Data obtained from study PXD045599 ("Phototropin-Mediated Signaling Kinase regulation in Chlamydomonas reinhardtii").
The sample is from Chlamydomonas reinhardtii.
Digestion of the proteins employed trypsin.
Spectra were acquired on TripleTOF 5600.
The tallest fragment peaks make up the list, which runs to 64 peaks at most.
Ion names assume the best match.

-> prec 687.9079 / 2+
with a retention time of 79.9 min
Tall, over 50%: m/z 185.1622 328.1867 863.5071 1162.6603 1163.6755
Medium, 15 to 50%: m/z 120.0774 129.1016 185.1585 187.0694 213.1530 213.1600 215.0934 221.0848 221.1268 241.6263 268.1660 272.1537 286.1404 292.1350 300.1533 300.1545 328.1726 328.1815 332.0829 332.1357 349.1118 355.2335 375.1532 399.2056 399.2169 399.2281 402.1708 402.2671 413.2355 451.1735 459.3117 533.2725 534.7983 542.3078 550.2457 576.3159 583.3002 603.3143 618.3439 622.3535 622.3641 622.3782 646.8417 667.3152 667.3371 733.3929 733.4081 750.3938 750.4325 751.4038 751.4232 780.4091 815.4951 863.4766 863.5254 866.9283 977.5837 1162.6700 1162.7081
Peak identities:
402.2671 y4
622.3535 y6 +YG
863.5071 y8 +LQ
1162.6603 y11 +DAL
213.1600 b2 +LV
328.1867 b3 +D
399.2281 b4 +A
129.1016 y1-H2O
733.3929 y7-NH3
185.1622 a2
286.1404 internal VDA
300.1545 internal DAL
355.2335 internal LLQ
Hits:
- LVDALLQYGALAK - 99%
Chemical formula: C64H107N15O18; Precursor error: +6.8 ppm; Matched intensity: 30%; Cleavages seen: 6 of 12; Organism: Chlamydomonas reinhardtii; Order not shown by the fragments: L1-V2, L6-Q7, Y8-G9, A10-K13